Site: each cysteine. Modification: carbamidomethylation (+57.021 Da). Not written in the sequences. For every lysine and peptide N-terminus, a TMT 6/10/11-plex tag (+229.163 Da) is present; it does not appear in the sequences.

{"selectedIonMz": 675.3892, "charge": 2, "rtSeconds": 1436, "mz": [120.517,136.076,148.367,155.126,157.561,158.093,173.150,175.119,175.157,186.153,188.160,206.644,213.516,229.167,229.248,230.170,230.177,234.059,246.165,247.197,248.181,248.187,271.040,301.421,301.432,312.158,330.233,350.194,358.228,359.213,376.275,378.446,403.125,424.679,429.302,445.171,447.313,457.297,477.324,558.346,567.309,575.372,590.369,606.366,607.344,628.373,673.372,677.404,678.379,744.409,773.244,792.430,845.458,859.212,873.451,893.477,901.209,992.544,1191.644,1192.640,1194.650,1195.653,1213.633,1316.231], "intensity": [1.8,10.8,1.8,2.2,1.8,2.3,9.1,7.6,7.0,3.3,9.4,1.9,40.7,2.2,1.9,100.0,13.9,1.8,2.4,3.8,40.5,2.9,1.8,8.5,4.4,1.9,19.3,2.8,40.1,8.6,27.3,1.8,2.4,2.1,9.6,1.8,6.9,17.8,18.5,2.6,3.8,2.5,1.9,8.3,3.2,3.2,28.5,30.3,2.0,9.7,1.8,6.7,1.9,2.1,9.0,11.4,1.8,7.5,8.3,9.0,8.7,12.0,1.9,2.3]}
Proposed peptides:
* QVTDAETK [99%]
Mods: only the fixed ones | Calculated monoisotopic mass: 1348.7604 Da | Precursor mass error: +2.6 ppm | Explained intensity: 56% | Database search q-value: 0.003 | Protein match: Mitotic checkpoint protein BUB3 (Bub3, Q9WVA3) | Protein's organism: Mus musculus | Neutral mass: 1348.764 Da
Ions assigned: tag ion 230.17 | b1 358.23 | y4 677.40 | b4 673.37 | y1 376.28 | a1 330.23 | y2 477.32 | b2 457.30 | y6 893.48 | b5 744.41 | a2 429.30 | b6 873.45 | y3 606.37 | y7 992.54 | y5 792.43 | b3 558.35 | a6 845.46

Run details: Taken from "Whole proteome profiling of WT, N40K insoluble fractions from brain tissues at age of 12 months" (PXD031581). Sample species: Mus musculus. Experimental condition: run type: fraction series; material: hippocampus; time: 12 months of age; extract: RIPA-insoluble fraction (8 M urea, 2% SDS); tmt mix: wild type and N40K transgenic; fraction: 29. Protein digestion was performed with trypsin. The fragmentation method was HCD, and the measurements were made on Q Exactive HF.